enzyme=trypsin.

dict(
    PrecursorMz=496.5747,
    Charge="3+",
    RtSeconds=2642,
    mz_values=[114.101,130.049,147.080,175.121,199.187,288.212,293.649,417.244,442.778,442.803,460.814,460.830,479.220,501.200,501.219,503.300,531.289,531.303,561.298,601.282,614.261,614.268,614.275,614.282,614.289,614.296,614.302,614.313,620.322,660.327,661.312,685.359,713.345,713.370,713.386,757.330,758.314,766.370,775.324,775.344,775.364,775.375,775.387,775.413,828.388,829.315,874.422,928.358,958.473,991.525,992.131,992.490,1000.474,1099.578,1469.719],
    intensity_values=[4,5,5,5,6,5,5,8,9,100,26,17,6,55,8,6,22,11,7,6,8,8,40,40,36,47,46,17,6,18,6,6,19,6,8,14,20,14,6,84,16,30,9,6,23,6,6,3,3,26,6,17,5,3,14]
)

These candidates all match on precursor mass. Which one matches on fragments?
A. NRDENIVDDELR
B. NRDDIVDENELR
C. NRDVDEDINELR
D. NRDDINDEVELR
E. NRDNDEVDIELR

Choice B (NRDDIVDENELR).

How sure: 99%
Peak labels: 175.121 = y1 | 417.244 = y3 | 479.220 = b8²⁺ | 501.200 = b4 | 531.289 = y4 | 614.289 = b5 | 660.327 = y5 | 685.359 = a6 | 713.370 = b6 | 775.364 = y6 | 828.388 = b7 | 874.422 = y7